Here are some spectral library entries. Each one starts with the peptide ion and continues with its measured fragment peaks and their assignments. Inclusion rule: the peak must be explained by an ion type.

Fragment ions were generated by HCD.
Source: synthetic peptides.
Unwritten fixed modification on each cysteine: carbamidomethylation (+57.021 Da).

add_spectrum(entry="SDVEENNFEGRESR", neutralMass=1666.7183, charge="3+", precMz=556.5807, peakList=[(175.072, 10, "a2"), (175.119, 3, "y1"), (201.124, 5, "internal-VE-CO"), (203.066, 17, "b2"), (229.118, 5, "internal-VE"), (262.151, 8, "y2"), (302.134, 6, "b3"), (302.662, 4, "y5++"), (358.162, 3, "internal-VEE"), (440.717, 3, "y7++"), (497.740, 5, "y8++"), (546.247, 3, "y9-NH3++"), (554.761, 24, "y9++"), (587.289, 3, "y5-NH3"), (610.276, 10, "y10-H2O++"), (619.282, 56, "y10++"), (674.798, 17, "y11-H2O++"), (675.295, 17, "y11-NH3++"), (683.803, 100, "y11++"), (716.328, 3, "y6-NH3"), (724.830, 3, "y12-NH3++"), (733.338, 51, "y12++"), (790.851, 9, "y13++")])
Confidence in the match: near certain

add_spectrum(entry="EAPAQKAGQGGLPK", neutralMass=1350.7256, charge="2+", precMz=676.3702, peakList=[(129.102, 18, "y1-H2O"), (141.102, 10, "internal-AP-CO"), (147.113, 14, "y1"), (169.097, 14, "internal-AP"), (173.092, 14, "a2"), (183.076, 5, "b2-H2O"), (201.087, 8, "b2"), (226.155, 20, "y2-H2O"), (240.134, 10, "internal-APA"), (244.166, 100, "y2"), (280.129, 9, "b3-H2O"), (297.156, 32, "internal-PAQ"), (368.192, 6, "b8-H2O++"), (425.252, 10, "internal-PAQK"), (471.292, 7, "y5"), (483.776, 9, "y10-NH3++"), (496.290, 4, "internal-PAQKA"), (527.805, 5, "y11++"), (576.331, 33, "y12++"), (656.373, 19, "y7"), (727.410, 31, "y8"), (855.505, 22, "y9"), (966.540, 6, "y10-NH3"), (983.564, 7, "y10"), (1054.602, 8, "y11"), (1151.654, 6, "y12")])
Confidence in the match: near certain

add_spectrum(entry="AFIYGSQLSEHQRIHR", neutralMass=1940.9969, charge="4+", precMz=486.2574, peakList=[(110.071, 14, "H immonium"), (120.081, 100, "F immonium"), (136.076, 92, "Y immonium"), (173.129, 10, "internal-LS-CO"), (175.119, 46, "y1"), (191.118, 71, "a2"), (193.097, 6, "internal-YG-CO"), (201.124, 6, "internal-LS"), (216.098, 7, "internal-SQ"), (219.113, 28, "b2"), (221.091, 11, "internal-YG"), (312.179, 6, "y2"), (415.232, 6, "y6-NH3++"), (423.744, 20, "y6++"), (425.261, 5, "y3"), (488.265, 7, "y7++"), (523.268, 6, "y8-NH3++"), (531.781, 42, "y8++"), (579.811, 7, "y9-NH3++"), (588.324, 35, "y9++"), (643.840, 18, "y10-NH3++"), (652.354, 12, "y10++"), (687.359, 5, "y11-NH3++"), (692.397, 6, "y5-NH3"), (695.868, 15, "y11++"), (715.375, 9, "y12-H2O++"), (715.870, 15, "y12-NH3++"), (724.380, 62, "y12++"), (797.402, 5, "y13-NH3++"), (805.912, 23, "y13++"), (829.456, 4, "y6-NH3"), (1045.530, 5, "y8-NH3")])
Confidence in the match: near certain